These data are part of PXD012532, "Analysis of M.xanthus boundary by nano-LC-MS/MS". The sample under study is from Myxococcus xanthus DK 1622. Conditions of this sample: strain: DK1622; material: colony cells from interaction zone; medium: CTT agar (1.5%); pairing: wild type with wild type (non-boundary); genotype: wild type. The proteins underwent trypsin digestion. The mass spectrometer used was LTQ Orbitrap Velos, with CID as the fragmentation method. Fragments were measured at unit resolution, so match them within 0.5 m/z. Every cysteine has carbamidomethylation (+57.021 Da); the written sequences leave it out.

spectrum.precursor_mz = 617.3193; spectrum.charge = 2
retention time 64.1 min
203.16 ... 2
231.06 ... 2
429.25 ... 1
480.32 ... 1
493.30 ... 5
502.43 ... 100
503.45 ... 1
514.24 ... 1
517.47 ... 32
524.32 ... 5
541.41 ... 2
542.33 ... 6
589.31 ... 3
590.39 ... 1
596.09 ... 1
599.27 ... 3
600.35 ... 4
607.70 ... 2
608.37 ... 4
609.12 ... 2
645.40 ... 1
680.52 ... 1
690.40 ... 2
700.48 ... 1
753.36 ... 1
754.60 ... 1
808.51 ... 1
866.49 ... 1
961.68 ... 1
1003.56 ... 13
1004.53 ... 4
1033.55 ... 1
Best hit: MVPTDTPGFIR
Reliability: medium, 65%
Precursor neutral mass: 1232.624 Da
Fragment ions: 493.30 y9-H2O^2, 502.43 y9^2, 589.31 y5, 590.39 y5 iso1, 608.37 precursor-H2O^2, 1003.56 y9, 1004.53 y9 iso1